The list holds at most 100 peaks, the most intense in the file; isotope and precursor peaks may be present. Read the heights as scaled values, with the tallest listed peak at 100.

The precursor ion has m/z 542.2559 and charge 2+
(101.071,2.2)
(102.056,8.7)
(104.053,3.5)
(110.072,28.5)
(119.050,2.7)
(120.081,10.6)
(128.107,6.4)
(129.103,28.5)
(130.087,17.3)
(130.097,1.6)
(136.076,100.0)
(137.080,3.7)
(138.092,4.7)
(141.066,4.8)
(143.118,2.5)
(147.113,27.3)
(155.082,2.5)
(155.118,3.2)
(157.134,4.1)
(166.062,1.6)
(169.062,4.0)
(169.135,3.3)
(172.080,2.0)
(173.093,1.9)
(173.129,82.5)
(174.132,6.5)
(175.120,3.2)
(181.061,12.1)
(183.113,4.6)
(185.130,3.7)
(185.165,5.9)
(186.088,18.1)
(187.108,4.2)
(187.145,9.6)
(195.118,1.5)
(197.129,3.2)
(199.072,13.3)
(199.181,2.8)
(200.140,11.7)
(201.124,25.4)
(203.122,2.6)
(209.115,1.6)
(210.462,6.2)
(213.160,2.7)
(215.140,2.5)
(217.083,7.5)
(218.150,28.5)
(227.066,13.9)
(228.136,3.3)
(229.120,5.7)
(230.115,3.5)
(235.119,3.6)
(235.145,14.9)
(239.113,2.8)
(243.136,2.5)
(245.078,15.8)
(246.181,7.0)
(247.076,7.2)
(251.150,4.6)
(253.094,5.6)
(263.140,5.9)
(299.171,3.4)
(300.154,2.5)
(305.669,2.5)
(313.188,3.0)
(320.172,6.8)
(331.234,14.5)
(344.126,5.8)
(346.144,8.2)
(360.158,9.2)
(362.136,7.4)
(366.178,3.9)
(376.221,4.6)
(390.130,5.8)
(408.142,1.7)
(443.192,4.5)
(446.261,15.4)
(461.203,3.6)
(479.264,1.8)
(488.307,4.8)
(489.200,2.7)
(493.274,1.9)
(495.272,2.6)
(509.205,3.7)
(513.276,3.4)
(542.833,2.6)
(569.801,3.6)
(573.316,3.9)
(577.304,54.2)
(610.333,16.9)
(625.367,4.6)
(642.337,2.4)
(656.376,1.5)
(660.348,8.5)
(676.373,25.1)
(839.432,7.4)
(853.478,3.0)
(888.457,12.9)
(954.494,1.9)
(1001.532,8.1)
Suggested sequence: EDYVMDIAK
Certainty: very high, 99%
Modified residues: none
Molecular formula: C47H74N10O17S
Calculated mass: 1082.4954 Da
Backbone bonds with an ion: 7 of 8
Protein: Transcriptional repressor CcpN (ccpN, O34994)
Taxon: Bacillus subtilis
Precursor neutral mass: 1082.497 Da
Marked peaks: 102.056 = a_1 | 104.053 = Imm-M | 129.103 = y_1-H2O | 130.087 = y_1-NH3 | 136.076 = Imm-Y | 137.080 = Imm-Y isotope | 147.113 = y_1 | 157.134 = IA-CO internal | 185.130 = IA internal | 200.140 = y_2-H2O | 201.124 = y_2-NH3 | 217.083 = a_2 | 218.150 = y_2 | 227.066 = b_2-H2O | 229.120 = DI internal | 235.145 = YV-CO internal | 245.078 = b_2 | 247.076 = MD internal | 263.140 = YV internal | 300.154 = DIA internal | 331.234 = y_3 | 346.144 = VMD internal | 360.158 = MDI internal | 390.130 = b_3-H2O | 408.142 = b_3 | 446.261 = y_4 | 489.200 = b_4-H2O | 509.205 = DYVM internal | 577.304 = y_5 | 676.373 = y_6 | 839.432 = y_7

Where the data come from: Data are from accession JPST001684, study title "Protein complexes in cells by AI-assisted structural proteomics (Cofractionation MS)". Species sampled: Bacillus subtilis subsp. subtilis str. 168. Sample details: strain: 168. The digest was prepared with trypsin. Measurements were performed with Q Exactive as the instrument.